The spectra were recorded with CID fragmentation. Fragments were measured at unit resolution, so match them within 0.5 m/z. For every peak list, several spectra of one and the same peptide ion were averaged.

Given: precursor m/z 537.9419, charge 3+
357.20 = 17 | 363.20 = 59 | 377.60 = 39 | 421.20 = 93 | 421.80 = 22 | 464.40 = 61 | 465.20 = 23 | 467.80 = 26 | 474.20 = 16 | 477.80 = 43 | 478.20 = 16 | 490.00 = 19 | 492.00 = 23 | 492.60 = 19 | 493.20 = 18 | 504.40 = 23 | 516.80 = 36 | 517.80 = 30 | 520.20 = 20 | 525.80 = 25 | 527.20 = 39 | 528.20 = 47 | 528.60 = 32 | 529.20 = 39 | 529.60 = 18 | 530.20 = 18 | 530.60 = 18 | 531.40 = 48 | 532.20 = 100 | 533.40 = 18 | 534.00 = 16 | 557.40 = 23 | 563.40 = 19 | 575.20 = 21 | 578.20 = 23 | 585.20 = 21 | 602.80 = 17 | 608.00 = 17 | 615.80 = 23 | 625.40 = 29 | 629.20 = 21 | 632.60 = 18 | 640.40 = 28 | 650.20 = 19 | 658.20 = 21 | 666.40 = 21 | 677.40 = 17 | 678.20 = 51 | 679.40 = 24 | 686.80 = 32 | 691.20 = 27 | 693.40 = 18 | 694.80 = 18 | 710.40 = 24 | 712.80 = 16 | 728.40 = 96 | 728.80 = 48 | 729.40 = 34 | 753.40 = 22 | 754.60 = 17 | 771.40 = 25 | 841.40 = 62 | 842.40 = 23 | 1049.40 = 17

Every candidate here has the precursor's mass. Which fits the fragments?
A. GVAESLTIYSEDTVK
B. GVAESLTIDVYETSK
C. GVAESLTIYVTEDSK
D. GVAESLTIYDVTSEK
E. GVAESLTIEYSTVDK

Best fit: D
Matched b and y ions per candidate: 11 for A, 12 for B, 12 for C, 15 for D and 11 for E.

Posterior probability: 99%
Assignments: 532.20 = precursor-H2O+++, 728.40 = y13++, 421.20 = y7++, 841.40 = y7, 464.40 = y4, 363.20 = y3, 678.20 = y6, 528.20 = y9++, 477.80 = y8++, 625.40 = b12++, 467.80 = b9++, 771.40 = b8, 465.20 = y4 isotope, 842.40 = y7 isotope, 753.40 = b8-H2O, 563.40 = y5, 357.20 = b4